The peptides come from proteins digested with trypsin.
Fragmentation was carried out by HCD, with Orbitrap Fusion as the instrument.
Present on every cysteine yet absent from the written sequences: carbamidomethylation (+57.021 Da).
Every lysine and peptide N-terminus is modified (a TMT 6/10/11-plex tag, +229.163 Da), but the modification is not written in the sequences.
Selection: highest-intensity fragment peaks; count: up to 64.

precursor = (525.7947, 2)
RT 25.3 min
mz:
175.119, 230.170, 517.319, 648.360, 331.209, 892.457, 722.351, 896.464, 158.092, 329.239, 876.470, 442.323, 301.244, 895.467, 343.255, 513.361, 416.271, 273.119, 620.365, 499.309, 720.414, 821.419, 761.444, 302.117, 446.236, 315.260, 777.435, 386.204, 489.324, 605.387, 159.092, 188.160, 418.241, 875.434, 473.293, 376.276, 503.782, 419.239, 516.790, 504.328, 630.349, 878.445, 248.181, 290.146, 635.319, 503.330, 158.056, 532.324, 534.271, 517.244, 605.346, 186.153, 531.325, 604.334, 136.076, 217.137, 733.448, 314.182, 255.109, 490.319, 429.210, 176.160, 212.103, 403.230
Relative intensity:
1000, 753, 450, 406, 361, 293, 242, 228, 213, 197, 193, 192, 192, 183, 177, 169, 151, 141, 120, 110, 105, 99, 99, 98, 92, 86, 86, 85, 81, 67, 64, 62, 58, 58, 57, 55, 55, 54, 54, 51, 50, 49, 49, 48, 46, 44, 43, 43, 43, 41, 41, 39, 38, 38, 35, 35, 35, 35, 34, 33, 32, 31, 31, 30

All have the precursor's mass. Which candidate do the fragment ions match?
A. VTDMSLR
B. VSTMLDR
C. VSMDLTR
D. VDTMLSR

Option B: VSTMLDR. Counting the matched b and y ions gives 4 for A, 12 for B, 6 for C and 4 for D.

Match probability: 99%
Annotated peaks: 158.092 -> y1-NH3, 175.119 -> y1, 230.170 -> cleaved tag, 273.119 -> y2-NH3, 290.146 -> y2, 301.244 -> a1, 329.239 -> b1, 386.204 -> y3-NH3, 403.230 -> y3, 416.271 -> b2, 489.324 -> a3, 499.309 -> b3-H2O, 516.790 -> p-H2O(2+), 517.244 -> y4-NH3, 517.319 -> b3, 534.271 -> y4, 620.365 -> a4, 630.349 -> b4-H2O, 635.319 -> y5, 648.360 -> b4, 722.351 -> y6, 733.448 -> a5, 761.444 -> b5, 876.470 -> b6